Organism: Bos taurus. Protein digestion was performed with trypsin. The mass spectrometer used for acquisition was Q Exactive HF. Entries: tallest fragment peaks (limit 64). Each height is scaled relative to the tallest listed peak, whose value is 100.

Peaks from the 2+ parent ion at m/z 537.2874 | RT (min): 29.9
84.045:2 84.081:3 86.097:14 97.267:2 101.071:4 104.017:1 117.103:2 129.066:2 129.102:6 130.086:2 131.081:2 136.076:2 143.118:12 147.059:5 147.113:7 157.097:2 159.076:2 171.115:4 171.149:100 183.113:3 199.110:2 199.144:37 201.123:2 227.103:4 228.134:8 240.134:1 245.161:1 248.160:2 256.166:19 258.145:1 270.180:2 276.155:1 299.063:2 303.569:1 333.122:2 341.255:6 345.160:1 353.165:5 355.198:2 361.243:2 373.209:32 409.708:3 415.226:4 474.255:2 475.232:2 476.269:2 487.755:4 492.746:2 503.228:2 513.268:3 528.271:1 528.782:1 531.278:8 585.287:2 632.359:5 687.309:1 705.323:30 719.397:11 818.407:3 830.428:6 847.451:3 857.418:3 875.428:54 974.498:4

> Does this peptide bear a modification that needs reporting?
Yes. Modification list: propionamide on C5.

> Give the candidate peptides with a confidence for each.
VVGIC[Propionamide]GTPEK, 99%

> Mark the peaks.
147.113 is y1, 276.155 is y2, 373.209 is y3, 474.255 is y4, 531.278 is y5, 705.323 is y6, 353.165 is y6(2+), 818.407 is y7, 409.708 is y7(2+), 875.428 is y8, 974.498 is y9, 487.755 is y9(2+), 199.144 is b2, 256.166 is b3, 129.102 is y1-H2O, 130.086 is y1-NH3, 258.145 is y2-H2O, 355.198 is y3-H2O, 513.268 is y5-H2O, 687.309 is y6-H2O, 857.418 is y8-H2O, 171.149 is a2, 131.081 is int(GT-CO), 157.097 is int(VG), 159.076 is int(GT), 227.103 is int(PE), 270.180 is int(VGI), 333.122 is int(C[Propionamide]GT), 345.160 is int(GIC[Propionamide]), 84.045 is immonium E-H2O, 84.081 is immonium K-NH3, 86.097 is immonium L/I
Likely interfering peptide: GAVQSGVDLTK, charge 2, m/z 537.79; its peaks: 129.066 is b2, 228.134 is b3, 248.160 is y2, 361.243 is y3, 476.269 is y4, 632.359 is y6, 719.397 is y7, 847.451 is y8